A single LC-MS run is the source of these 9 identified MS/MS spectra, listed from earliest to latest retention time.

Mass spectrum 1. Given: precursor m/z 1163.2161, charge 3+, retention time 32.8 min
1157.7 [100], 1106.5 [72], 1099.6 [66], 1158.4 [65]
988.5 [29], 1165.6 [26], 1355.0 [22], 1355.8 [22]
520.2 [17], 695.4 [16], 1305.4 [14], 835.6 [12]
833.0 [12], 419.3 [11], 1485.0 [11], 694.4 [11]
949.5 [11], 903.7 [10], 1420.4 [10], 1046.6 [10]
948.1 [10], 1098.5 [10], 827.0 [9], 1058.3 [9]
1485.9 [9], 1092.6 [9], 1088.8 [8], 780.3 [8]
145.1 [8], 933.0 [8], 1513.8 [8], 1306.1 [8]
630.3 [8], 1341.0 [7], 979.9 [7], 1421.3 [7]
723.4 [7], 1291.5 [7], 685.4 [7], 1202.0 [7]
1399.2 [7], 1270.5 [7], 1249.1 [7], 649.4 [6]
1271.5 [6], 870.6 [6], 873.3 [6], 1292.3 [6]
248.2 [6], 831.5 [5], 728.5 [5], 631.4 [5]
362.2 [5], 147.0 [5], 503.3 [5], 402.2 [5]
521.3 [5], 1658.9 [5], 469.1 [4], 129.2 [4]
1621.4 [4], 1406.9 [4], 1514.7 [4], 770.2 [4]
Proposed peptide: TAPSGSEYRHPGASDRPQPTAMNSIVMETGNTK
Conf.: very strong
Error: +0.2 ppm; Bond coverage: 16 of 32; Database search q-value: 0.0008; Taxon: Homo sapiens
What each peak is:
ion	m/z
y1-H2O	129.2
a2	145.1
y1	147.0
y2	248.2
y3	362.2
y4-NH3	402.2
y4	419.3
y5-NH3	503.3
y5	520.2
y5 13C	521.3
b7	630.3
y6	649.4
y7	780.3
b24^3	833.0
b16^2	835.6
b25^3	870.6
b26^3	903.7
b18^2	948.1
b9	949.5
y18^2	988.5
y20^2	1088.8
p-H2O^3	1157.7
b11-H2O	1165.6
y23^2	1202.0
y24^2	1270.5
b25^2	1305.4
b26^2	1355.0
b27^2	1420.4
b28^2	1485.0
b15	1513.8
b15 13C	1514.7

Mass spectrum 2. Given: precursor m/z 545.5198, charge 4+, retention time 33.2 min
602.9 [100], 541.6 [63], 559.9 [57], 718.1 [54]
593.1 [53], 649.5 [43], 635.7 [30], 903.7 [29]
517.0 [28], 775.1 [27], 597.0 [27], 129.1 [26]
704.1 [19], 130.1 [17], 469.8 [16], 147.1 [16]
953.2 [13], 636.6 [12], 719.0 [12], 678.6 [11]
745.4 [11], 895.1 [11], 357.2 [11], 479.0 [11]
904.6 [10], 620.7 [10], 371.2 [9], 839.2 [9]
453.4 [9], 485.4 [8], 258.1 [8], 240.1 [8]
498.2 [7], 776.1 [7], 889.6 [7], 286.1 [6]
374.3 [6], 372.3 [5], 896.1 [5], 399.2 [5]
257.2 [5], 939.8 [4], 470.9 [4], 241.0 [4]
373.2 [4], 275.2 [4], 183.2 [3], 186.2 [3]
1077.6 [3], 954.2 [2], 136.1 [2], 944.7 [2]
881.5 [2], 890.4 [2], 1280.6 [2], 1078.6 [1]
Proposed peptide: (-17.03)-QEELRRMEELHNQEVQK
Conf.: very strong
Error: +0.6 ppm; Bond coverage: 8 of 16; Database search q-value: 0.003; Taxon: Homo sapiens
What each peak is:
ion	m/z
y1-H2O	129.1
y1	147.1
y2-H2O	257.2
y2-NH3	258.1
y2	275.2
y3-NH3	357.2
y3	374.3
b11^3	479.0
y8^2	498.2
b12^3	517.0
b13^3	559.9
b9^2	593.1
b14^3	602.9
b15^3	635.7
b10^2	649.5
b16^3	678.6
b11^2	718.1
y6	745.4
b12^2	775.1
b13^2	839.2
b14^2	903.7
b15^2	953.2
b10-NH3	1280.6

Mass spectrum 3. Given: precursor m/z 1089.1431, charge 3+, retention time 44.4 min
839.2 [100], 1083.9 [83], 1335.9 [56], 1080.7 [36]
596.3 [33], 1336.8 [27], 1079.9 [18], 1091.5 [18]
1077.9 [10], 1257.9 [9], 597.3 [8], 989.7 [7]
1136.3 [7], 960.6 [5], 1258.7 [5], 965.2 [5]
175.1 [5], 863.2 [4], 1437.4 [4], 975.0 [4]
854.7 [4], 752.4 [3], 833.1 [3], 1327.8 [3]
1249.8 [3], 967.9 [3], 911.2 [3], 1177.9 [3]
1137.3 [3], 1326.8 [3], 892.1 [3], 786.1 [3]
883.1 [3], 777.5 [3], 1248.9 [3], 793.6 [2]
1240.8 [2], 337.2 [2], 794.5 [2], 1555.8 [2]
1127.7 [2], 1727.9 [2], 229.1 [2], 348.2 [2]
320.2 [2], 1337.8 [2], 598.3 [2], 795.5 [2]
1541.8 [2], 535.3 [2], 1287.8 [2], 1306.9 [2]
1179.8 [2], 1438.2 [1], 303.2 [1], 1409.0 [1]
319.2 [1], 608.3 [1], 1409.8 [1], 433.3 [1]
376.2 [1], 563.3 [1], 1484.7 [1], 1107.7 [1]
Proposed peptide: GGNFGFGDSRGGGGNFGPGPGSNFRGGSDGYGSGR
Conf.: strong
Error: -1.0 ppm; Bond coverage: 10 of 34; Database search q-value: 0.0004; Taxon: Homo sapiens
What each peak is:
ion	m/z
y1	175.1
b3	229.1
b5	433.3
y6	596.3
y6 13C	597.3
b8	752.4
y16^2	786.1
b9 or y27^3	839.2
y18^2	863.2
y20^2	965.2
b12-H2O	1091.5
y25^2	1136.3
b25^2	1177.9
y27^2	1257.9
b29-H2O^2	1326.8
b29^2	1335.9

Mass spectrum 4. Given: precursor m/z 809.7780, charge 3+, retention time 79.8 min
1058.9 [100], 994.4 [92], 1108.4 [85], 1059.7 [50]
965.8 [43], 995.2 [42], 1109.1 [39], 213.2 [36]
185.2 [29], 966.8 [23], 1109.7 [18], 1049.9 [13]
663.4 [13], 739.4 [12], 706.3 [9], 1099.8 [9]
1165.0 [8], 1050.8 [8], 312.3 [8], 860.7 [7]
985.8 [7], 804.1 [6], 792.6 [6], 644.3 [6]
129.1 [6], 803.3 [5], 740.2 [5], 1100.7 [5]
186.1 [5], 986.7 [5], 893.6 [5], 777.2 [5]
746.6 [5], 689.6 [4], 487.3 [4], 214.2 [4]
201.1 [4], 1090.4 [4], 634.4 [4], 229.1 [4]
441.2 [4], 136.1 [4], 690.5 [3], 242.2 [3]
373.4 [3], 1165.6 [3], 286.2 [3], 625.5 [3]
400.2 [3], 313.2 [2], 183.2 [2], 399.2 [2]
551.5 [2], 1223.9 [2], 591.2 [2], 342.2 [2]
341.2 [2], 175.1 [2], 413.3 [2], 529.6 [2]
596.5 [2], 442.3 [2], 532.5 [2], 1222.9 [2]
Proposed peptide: VLVEGPLNNLRESLMQFSKPR
Conf.: very strong
Error: +0.7 ppm; Bond coverage: 12 of 20; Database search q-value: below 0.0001; Taxon: Homo sapiens
What each peak is:
ion	m/z
y1	175.1
a2	185.2
b2	213.2
b3	312.3
y3	400.2
b4	441.2
y4	487.3
y5	634.4
y17^3	663.4
y18^3	706.3
y19^3	739.4
y12^2	746.6
y14^2	860.7
y7	893.6
y16^2	965.8
y17^2	994.4
y18^2	1058.9
y19^2	1108.4
y20^2	1165.0

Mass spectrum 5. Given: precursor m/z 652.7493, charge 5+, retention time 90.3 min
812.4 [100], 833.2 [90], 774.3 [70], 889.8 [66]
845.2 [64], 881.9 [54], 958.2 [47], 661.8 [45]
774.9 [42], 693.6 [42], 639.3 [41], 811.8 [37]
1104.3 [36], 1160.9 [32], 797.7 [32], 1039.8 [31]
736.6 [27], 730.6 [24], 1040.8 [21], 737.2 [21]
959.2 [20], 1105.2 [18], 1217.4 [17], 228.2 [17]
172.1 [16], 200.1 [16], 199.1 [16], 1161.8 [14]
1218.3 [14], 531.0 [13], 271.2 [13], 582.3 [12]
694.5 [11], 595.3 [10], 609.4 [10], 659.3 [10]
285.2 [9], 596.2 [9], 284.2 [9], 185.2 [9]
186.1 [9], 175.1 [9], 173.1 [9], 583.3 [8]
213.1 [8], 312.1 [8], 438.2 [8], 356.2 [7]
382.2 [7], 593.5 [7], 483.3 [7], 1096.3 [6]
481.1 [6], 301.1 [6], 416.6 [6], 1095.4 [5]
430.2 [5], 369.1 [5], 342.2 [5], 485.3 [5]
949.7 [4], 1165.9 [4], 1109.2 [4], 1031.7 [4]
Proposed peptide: ESIGNVQVLLEYHIAYLKEVEQLRMER
Conf.: very strong
Error: +0.9 ppm; Bond coverage: 14 of 26; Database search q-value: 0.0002; Taxon: Homo sapiens
What each peak is:
ion	m/z
y1	175.1
b2-H2O	199.1
b3-H2O	312.1
b4-H2O	369.1
y6^2	416.6
y7^2	481.1
b5-H2O	483.3
y8^2	531.0
b6-H2O	582.3
y14^3	593.5
y9^2	595.3
y15^3	639.3
y10^2	659.3
y16^3	693.6
y17^3	736.6
y18^3	774.3
y19^3	811.8
y13^2	833.2
y20^3	845.2
y14^2	889.8
y15^2	958.2
y16^2	1039.8
y17^2	1104.3
y18^2	1160.9
y19^2	1217.4

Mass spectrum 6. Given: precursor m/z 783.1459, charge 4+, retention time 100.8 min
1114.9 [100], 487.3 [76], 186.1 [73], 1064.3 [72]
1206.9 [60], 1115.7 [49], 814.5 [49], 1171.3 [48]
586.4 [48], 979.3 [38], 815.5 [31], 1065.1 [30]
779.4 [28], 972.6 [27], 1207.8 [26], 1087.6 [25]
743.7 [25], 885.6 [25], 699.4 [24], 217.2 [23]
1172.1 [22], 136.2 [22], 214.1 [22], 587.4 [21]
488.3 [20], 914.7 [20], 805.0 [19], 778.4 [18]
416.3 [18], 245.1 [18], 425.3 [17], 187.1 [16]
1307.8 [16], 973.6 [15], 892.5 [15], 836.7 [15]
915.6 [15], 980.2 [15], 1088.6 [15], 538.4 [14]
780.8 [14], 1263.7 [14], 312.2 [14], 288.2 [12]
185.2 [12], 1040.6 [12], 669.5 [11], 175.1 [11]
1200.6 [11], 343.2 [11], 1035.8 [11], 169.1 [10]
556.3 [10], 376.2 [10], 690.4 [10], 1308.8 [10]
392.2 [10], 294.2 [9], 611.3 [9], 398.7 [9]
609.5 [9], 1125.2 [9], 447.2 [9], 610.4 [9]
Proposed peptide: NVEDFLALTGIESADKLLYTDRYPEEK
Conf.: strong
Error: -0.3 ppm; Bond coverage: 10 of 26; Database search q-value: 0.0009; Taxon: Homo sapiens
What each peak is:
ion	m/z
Y immonium	136.2
a2	186.1
b2	214.1
b3	343.2
y19^3	743.7
y21^3	805.0
y15^2	914.7
y16^2	979.3
y17^2	1035.8
y18^2	1064.3
y19^2	1114.9
y20^2	1171.3
y9	1200.6
y21^2	1206.9

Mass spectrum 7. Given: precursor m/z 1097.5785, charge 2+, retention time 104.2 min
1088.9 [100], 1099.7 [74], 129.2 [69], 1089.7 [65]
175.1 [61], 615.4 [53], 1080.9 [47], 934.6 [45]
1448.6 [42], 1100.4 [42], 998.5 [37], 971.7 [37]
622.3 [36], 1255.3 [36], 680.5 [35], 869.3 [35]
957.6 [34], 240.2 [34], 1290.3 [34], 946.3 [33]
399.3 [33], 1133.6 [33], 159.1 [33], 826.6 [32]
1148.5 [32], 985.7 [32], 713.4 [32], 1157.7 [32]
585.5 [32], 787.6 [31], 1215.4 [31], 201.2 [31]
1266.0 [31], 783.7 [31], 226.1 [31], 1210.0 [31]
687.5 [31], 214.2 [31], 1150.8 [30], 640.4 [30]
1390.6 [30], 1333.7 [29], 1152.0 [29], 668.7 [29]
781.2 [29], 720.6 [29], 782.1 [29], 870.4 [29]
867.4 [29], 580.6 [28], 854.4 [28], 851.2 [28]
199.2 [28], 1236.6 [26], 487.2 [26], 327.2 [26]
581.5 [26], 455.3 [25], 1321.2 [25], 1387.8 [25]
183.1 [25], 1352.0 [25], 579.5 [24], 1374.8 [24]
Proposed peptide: (-17.03)-QLREEVLGELSNVEQAAGLR
Conf.: strong
Error: +1.6 ppm; Bond coverage: 7 of 19; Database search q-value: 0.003; Taxon: Homo sapiens
What each peak is:
ion	m/z
y1	175.1
y3-H2O	327.2
y5	487.2
y11^2	579.5
y6	615.4
b5-NH3	622.3
b7	851.2
b15^2	854.4
y9	957.6
y18^2	985.7
p-H2O^2	1088.9
y11	1157.7
b12-H2O	1333.7

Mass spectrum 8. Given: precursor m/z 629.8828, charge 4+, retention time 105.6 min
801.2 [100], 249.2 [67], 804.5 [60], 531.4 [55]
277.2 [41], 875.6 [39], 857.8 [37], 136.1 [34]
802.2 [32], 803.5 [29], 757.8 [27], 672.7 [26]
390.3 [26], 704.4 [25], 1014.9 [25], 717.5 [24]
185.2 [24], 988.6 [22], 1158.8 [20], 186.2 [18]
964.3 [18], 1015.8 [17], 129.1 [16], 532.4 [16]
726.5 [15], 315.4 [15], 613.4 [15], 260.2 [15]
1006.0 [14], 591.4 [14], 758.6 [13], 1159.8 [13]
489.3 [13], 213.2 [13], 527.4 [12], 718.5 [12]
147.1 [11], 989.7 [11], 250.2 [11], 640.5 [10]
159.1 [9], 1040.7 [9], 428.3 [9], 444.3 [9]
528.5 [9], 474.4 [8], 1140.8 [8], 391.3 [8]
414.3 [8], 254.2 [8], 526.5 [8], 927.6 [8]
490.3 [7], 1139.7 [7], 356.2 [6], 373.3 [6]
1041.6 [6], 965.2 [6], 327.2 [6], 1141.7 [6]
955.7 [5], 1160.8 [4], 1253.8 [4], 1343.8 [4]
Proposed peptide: YILVTGGVISGIGKGIIASSVGTILK
Conf.: very strong
Error: +1.3 ppm; Bond coverage: 19 of 25; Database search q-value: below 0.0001; Taxon: Homo sapiens
What each peak is:
ion	m/z
y1-H2O	129.1
Y immonium	136.1
y1	147.1
a2	249.2
y2	260.2
b2	277.2
y3-NH3	356.2
y3	373.3
b3	390.3
b3 13C	391.3
y4	474.4
b4	489.3
y5	531.4
y5 13C	532.4
y6-NH3	613.4
y14^2	672.7
b7	704.4
y7	717.5
y7 13C	718.5
y16^2	757.8
y17^2	801.2
b8	803.5
y8	804.5
y18^2	857.8
y9	875.6
y21^2	964.3
y10	988.6
y10 13C	989.7
y22^2	1014.9
y12-H2O	1140.8
y12	1158.8
y12 13C	1159.8
y14	1343.8

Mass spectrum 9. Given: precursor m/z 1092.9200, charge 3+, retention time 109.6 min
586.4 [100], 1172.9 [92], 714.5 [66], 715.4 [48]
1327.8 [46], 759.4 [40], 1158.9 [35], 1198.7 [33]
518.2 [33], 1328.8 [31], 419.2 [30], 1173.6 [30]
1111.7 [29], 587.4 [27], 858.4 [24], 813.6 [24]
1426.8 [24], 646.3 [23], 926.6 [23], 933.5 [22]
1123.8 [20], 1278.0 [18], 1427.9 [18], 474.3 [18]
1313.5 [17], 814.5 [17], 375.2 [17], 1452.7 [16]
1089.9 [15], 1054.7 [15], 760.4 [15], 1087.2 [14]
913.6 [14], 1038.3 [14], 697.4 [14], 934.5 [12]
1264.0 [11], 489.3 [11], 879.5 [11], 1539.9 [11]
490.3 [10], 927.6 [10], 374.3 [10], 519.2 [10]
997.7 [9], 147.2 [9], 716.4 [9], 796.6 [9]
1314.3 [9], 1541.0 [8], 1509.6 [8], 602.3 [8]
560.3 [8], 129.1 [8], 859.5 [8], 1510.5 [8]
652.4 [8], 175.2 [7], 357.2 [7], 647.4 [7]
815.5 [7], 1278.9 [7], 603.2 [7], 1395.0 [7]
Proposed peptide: TGIREQLDAELLRYSESLLGVPIAYDNIK
Conf.: strong
Error: -0.6 ppm; Bond coverage: 10 of 28; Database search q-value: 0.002; Taxon: Homo sapiens
What each peak is:
ion	m/z
y1-H2O	129.1
y1	147.2
y3-NH3	357.2
y3	374.3
y7^2	419.2
y4	489.3
y5	652.4
b8	913.6
y8	933.5
y8 13C	934.5
b18^2	1038.3
p-H2O^3	1087.2
b21^2	1172.9
y21-H2O^2	1173.6
b23^2	1278.0
b24^2	1313.5
b25^2	1395.0
b26^2	1452.7
b27^2	1509.6

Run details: Organism: Homo sapiens. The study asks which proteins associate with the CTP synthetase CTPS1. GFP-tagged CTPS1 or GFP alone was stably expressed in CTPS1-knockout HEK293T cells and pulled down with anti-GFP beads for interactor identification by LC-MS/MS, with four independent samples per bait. Sample conditions: strain: HEK293T; material: cells; extract: GFP-Trap immunoprecipitate, on-bead tryptic digest. Protease for the digest: trypsin. These are HCD spectra acquired on Orbitrap Fusion. Fragment tolerance: 0.5 m/z.